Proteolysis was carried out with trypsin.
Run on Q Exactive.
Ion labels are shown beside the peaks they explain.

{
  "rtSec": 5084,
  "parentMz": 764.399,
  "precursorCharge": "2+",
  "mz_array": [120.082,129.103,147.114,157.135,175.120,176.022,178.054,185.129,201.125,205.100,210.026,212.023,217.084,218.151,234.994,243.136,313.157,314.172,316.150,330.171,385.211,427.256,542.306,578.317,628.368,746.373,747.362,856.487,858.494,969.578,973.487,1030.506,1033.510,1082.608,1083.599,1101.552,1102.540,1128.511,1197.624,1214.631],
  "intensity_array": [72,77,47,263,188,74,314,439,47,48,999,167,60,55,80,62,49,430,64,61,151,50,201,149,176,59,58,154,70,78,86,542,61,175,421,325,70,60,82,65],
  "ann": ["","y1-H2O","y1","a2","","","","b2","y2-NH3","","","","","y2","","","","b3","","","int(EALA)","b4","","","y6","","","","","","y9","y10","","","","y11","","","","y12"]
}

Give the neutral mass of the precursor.
1526.783 Da, calculated as (m/z − 1.00728) × 2.

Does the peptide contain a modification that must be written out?
The answer is no.

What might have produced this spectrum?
{"ALELAGTDEPEALAK": 0.99}